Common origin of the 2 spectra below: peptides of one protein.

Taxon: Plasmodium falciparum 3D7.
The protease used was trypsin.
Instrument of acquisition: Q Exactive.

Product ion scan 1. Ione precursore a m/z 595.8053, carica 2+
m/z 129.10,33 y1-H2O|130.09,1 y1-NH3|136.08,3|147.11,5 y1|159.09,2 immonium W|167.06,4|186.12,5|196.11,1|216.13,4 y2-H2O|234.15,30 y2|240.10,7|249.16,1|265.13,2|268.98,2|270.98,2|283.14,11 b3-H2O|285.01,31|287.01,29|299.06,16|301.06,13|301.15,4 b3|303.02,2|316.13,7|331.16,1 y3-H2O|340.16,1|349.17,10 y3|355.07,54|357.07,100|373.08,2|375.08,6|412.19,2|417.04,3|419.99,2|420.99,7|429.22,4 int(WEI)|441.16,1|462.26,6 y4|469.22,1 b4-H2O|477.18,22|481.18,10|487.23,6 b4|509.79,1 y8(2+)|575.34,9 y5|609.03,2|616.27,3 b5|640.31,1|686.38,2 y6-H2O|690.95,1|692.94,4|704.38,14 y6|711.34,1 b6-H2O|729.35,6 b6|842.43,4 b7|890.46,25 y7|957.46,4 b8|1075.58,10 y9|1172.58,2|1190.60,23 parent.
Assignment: DGKWEIIDSK (confidence 99%)

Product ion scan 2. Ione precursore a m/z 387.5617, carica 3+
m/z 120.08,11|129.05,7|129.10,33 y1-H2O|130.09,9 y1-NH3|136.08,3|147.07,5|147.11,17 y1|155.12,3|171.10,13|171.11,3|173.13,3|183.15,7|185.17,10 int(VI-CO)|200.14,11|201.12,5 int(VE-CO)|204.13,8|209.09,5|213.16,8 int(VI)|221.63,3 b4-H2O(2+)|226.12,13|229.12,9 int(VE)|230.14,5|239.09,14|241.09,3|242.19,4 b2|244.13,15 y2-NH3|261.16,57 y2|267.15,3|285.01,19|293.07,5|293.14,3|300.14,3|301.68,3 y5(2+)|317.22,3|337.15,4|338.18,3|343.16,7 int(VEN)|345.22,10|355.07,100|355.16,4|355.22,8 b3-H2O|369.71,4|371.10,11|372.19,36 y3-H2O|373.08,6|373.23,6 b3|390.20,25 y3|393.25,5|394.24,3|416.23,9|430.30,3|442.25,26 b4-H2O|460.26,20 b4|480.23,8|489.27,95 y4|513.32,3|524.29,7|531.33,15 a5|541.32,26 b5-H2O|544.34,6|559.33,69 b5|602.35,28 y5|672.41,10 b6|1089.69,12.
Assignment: KLMSVIVENK (confidence 99%)

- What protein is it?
  P-type Ca(2+) transporter (PF3D7_0106300, Q76NN8).

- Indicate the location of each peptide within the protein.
  DGKWEIIDSK (138-147), KLMSVIVENK (698-707).

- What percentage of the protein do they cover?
  Covered residues: 20/1228 (2%).